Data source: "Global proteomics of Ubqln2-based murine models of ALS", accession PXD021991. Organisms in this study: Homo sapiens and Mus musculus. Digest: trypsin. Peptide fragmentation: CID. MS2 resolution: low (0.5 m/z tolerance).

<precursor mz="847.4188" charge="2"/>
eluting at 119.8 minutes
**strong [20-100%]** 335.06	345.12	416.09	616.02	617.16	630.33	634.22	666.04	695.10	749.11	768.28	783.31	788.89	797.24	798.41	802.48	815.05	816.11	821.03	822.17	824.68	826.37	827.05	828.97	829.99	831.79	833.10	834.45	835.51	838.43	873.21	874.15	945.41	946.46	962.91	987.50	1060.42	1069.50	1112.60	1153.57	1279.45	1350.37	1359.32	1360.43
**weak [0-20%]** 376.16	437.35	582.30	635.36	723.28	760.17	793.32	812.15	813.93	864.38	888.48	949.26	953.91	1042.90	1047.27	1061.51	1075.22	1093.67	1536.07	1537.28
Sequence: [+229.1629]-SLAESIDDALN[+0.9840]C[+57.0215]R
Estimated confidence: outside chance
Alternative assignments: none
Neutral mass: 1692.823 Da
Fragment assignments: 335.06 is y(2); 630.33 is b(4); 634.22 is y(5); 635.36 is y(5) isotope; 749.11 is y(6); 838.43 is precursor-H2O++; 864.38 is y(7); 945.41 is b(7); 946.46 is b(7) isotope; 1060.42 is b(8); 1061.51 is b(8) isotope